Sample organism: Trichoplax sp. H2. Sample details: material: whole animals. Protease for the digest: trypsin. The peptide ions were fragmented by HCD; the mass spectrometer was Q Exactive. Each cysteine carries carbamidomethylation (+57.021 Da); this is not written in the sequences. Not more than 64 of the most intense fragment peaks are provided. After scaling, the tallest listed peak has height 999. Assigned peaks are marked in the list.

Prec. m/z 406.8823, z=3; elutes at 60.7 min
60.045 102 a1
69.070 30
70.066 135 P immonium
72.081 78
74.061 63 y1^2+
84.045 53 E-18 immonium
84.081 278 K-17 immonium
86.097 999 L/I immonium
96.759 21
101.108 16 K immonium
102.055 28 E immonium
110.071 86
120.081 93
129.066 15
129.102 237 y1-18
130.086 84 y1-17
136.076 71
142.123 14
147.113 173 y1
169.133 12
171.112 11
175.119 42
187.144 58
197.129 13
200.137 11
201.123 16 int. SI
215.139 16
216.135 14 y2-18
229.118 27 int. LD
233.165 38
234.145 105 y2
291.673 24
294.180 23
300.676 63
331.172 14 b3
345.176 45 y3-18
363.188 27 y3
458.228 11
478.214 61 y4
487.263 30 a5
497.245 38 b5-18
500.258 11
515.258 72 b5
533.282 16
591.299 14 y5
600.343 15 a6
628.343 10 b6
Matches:
1) SSRPSILDESK: very high, 99%
Modifications: none
Molecular formula: C50H87N15O20
Monoisotopic mass: 1217.6252 Da
Explained intensity: 78%
Backbone bonds with an ion: 7 of 10
Stretches of unproven order: S1-R3, P4-S5